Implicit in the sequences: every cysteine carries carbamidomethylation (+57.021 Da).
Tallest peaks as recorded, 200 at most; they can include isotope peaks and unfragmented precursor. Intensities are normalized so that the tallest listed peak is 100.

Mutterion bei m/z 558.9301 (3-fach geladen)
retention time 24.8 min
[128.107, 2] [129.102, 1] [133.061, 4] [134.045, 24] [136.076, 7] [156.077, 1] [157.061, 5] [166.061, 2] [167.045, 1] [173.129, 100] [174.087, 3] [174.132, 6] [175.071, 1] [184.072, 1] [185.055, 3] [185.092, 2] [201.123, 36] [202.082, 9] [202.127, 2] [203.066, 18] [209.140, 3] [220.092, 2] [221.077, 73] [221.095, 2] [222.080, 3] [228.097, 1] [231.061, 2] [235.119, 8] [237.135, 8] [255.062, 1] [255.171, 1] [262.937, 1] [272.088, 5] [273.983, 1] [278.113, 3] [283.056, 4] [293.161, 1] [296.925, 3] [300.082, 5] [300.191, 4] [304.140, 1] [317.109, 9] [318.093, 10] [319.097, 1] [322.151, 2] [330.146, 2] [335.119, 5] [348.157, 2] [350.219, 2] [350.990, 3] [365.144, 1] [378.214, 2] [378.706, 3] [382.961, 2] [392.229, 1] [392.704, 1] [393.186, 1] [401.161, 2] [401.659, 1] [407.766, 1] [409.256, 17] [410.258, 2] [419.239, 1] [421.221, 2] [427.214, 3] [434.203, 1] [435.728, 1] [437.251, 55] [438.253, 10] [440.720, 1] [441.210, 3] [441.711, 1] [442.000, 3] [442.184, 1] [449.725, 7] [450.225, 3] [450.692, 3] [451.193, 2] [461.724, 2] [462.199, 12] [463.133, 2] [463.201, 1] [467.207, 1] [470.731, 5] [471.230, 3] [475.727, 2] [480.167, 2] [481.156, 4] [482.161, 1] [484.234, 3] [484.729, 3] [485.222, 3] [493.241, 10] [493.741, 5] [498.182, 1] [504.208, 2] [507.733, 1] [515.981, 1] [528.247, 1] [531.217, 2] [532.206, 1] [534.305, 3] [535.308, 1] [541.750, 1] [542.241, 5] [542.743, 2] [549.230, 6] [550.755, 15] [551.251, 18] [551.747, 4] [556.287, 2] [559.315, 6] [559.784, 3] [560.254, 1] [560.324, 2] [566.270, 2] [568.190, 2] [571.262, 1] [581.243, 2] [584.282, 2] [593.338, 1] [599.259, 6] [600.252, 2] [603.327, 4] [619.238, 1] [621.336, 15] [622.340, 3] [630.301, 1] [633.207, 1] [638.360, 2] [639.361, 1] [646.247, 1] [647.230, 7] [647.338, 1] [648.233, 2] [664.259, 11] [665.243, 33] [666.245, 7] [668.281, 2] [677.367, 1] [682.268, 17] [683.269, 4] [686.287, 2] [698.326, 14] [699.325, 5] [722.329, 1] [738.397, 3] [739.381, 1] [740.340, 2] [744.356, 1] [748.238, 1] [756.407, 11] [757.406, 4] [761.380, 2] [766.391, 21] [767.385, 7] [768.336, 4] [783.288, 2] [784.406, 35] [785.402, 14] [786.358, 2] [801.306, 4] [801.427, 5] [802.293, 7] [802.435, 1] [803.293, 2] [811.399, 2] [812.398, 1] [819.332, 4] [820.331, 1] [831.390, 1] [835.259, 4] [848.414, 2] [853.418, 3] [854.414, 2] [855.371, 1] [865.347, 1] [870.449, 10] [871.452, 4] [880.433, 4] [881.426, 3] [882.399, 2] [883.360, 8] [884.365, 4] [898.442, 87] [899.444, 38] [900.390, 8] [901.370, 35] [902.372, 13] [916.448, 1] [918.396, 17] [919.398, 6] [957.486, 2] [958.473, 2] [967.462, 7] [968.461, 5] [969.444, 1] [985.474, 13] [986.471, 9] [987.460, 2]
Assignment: SIVHPSYNSNTLNND
Confidence: secure
Other candidates: none
Modifications: none
Formula: C70H107N21O27
Monoisotopic mass: 1673.7645 Da
Bonds covered: 9 of 14
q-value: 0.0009
From protein: Serine protease 1 (PRSS1, P00760)
Location: 93-107
Taxon: Bos taurus
Measured neutral mass: 1673.768 Da
Cleavage: one end was not made by the enzyme
Explained peaks: 173.129 is a(2)+, 898.442 is b(8)+, 437.251 is b(4)+, 899.444 is b(8)+ M+1, 201.123 is b(2)+, 784.406 is b(7)+, 134.045 is y(1)+, 766.391 is b(7)-H2O+, 409.256 is a(4)+, 621.336 is b(6)+, 985.474 is b(9)+, 462.199 is internal PSYN, 756.407 is a(7)+, 493.241 is b(9)++, 870.449 is a(8)+, 438.253 is b(4)+ M+1, 986.471 is b(9)+ M+1, 202.082 is internal NS, 235.119 is internal HP, 237.135 is internal VH, 967.462 is b(9)-H2O+, 449.725 is b(8)++, 136.076 is immonium Y, 174.132 is a(2)+ M+1, 549.230 is internal PSYNS, 968.461 is b(9)-H2O+ M+1, 493.741 is b(9)++ M+1, 300.191 is b(3)+, 603.327 is b(6)-H2O+, 871.452 is a(8)+ M+1, 757.406 is a(7)+ M+1, 880.433 is b(8)-H2O+, 534.305 is b(5)+, 209.140 is internal VH-CO, 622.340 is b(6)+ M+1, 450.225 is b(8)++ M+1, 484.234 is b(9)-H2O++, 174.087 is internal NS-CO, 484.729 is b(9)-NH3++, 278.113 is internal YN, 441.210 is b(8)-NH3++, 421.221 is internal VHPS, 348.157 is internal PSY, 410.258 is a(4)+ M+1, 330.146 is internal PSY-H2O, 231.061 is y(2)-NH3+, 202.127 is b(2)+ M+1, 185.092 is internal PS, 350.219 is internal IVH, 322.151 is internal HPS, 463.201 is internal PSYN M+1, 535.308 is b(5)+ M+1, 541.750 is b(10)-NH3++, 304.140 is internal HPS-H2O, 184.072 is internal NS-H2O, 441.711 is b(8)-NH3++ M+1, 365.144 is internal SYN, 392.704 is b(7)++, 593.338 is a(6)+, 419.239 is b(4)-H2O+, 440.720 is b(8)-H2O++

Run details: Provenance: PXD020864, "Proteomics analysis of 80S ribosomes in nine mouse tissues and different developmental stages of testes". The sample was prepared from Mus musculus. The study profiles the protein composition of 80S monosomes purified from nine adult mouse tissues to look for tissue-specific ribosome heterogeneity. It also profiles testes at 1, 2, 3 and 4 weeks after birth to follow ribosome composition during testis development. Recorded for this sample: material: brain; time: adult; extract: 80S ribosome (monosome) proteins. Cleavage enzyme: trypsin. Instrument: Orbitrap Fusion Lumos (fragmentation by HCD).